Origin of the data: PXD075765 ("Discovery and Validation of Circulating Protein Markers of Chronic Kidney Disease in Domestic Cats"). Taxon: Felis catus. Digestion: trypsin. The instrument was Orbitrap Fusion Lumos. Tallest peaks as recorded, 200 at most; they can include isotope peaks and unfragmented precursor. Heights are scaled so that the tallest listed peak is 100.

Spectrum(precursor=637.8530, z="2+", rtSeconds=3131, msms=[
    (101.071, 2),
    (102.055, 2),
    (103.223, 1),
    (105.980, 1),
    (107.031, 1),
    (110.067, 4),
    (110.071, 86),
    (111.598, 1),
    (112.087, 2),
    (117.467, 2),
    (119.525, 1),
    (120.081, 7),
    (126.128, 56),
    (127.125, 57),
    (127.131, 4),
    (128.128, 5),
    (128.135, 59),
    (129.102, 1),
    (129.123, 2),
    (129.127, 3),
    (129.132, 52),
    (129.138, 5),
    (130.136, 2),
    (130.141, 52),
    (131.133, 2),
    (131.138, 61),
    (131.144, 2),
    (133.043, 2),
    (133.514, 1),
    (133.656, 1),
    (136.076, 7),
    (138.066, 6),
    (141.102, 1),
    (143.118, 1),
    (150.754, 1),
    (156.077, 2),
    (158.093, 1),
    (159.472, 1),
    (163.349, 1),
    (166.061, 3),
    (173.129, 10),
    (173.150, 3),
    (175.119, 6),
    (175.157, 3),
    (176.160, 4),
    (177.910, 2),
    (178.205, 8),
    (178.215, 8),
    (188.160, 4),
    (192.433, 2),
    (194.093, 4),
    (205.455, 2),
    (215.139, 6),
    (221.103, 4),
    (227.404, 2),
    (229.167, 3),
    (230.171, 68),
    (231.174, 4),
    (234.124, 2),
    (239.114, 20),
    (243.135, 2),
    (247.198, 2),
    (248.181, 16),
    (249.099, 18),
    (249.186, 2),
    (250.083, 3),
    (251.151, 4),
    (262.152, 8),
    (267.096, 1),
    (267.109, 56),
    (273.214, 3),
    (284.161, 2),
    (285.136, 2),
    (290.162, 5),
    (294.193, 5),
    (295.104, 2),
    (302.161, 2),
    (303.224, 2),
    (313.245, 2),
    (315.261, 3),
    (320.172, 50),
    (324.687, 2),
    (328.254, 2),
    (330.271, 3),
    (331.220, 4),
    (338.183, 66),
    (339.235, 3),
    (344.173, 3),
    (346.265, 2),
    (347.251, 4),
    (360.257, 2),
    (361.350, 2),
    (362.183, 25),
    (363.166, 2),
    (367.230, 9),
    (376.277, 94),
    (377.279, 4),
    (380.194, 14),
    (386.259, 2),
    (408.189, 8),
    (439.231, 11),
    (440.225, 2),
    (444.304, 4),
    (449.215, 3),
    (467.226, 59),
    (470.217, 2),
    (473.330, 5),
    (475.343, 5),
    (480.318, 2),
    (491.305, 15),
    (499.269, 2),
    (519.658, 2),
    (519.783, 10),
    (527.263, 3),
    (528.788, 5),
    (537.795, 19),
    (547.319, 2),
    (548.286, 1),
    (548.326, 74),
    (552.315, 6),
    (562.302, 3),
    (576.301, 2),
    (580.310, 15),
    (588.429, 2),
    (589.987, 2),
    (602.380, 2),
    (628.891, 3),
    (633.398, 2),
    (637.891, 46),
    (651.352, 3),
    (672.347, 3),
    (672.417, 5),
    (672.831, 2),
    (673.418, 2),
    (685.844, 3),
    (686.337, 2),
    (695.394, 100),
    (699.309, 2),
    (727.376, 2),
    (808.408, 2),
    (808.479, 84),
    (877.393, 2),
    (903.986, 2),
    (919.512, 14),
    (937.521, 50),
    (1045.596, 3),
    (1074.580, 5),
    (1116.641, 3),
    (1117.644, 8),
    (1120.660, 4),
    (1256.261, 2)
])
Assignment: SLHELFGDK[TMT6plex] [high]
Molecular formula: C55[13C]4H92N13[15N]O17
Theoretical neutral mass: 1273.6869 Da
Bond coverage: 7 of 8
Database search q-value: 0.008
Species: Felis catus
Peaks accounted for:
376.277 → y1
491.305 → y2
548.326 → y3
695.394 → y4
808.479 → y5
937.521 → y6
1074.580 → y7
537.795 → y7++
338.183 → b3
467.226 → b4
580.310 → b5
727.376 → b6
919.512 → y6-H2O
528.788 → y7-H2O++
320.172 → b3-H2O
449.215 → b4-H2O
562.302 → b5-H2O
173.129 → a2
439.231 → a4
552.315 → a5
215.139 → int(EL-CO)
239.114 → int(HE-CO)
243.135 → int(EL)
249.099 → int(HE-H2O)
251.151 → int(LH)
267.109 → int(HE)
362.183 → int(LHE-H2O)
380.194 → int(LHE)
527.263 → int(HELF)
102.055 → immonium E
110.071 → immonium H
120.081 → immonium F
230.171 → tag ion
126.128 → reporter
127.125 → reporter
127.131 → reporter
128.128 → reporter
128.135 → reporter
129.127 → reporter
129.132 → reporter
129.138 → reporter
130.136 → reporter
130.141 → reporter
131.133 → reporter
131.138 → reporter
131.144 → reporter
231.174 → tag ion isotope
377.279 → y1 isotope